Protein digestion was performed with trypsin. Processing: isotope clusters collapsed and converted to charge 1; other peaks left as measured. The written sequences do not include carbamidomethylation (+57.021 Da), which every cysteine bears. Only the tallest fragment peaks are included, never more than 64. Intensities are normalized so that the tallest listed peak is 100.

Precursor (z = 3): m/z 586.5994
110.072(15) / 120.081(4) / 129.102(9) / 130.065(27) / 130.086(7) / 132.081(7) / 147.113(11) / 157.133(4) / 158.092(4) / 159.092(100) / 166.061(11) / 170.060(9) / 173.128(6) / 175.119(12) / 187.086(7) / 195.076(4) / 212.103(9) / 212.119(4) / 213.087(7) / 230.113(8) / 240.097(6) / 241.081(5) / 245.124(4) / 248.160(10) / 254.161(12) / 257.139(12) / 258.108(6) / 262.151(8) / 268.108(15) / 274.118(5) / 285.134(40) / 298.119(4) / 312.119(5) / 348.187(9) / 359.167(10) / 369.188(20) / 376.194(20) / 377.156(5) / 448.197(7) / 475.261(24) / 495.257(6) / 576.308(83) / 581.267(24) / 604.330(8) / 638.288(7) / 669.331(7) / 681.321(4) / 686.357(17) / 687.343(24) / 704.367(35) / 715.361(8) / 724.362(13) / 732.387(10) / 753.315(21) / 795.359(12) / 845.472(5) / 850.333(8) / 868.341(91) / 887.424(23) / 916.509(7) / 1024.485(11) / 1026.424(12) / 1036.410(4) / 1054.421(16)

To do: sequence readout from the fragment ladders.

Converting the precursor at m/z 586.5994 (3+) to neutral mass gives 1756.776 Da.

The y ladder begins at 19.018 (water plus a proton) and is read from the C-terminus:
y1 175.119: +156.101 = R
y2 262.151: +87.032 = S
y3 376.194: +114.043 = N
y4 475.261: +99.067 = V
y5 576.308: +101.047 = T
y6 704.367: +128.059 = Q
MH+ exceeds the last y ion by 1053.42, corresponding to a gap (residues unknown)

b ladder, read from the N-terminal end, beginning with a proton (1.007):
b2 254.161: +253.154 = a gap that fits P + R (order open)
b3 369.188: +115.027 = D
b5 581.267: +212.079 = a gap that fits D + P (order open)
b6 638.288: +57.021 = G
b7 753.315: +115.027 = D
b8 868.341: +115.026 = D
b9 1054.421: +186.080 = W

Partial sequence: <253.154>D<212.079>GDDWQTVNSR.

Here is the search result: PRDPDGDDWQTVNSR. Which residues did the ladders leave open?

PR accounts for the 253.154 gap (calc. 253.154).
PD accounts for the 212.079 gap (calc. 212.080).
Calculated mass 1756.776 Da; observed 1756.776 Da.

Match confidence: confident, 99%
Fragment assignments: y1 +R (175.119) | y2 +S (262.151) | y3 +N (376.194) | y4 +V (475.261) | y5 +T (576.308) | y6 +Q (704.367) | b2 +PR (254.161) | b3 +D (369.188) | b5 +PD (581.267) | b6 +G (638.288) | b7 +D (753.315) | b8 +D (868.341) | b9 +W (1054.421) | y1-NH3 (158.092) | y2-NH3 (245.124) | y3-NH3 (359.167) | y6-H2O (686.357) | y6-NH3 (687.343) | b8-H2O (850.333) | b9-H2O (1036.410) | a9 (1026.424) | int QT-H2O (212.103) | int DP (213.087) | int QT (230.113) | Imm-W (159.092)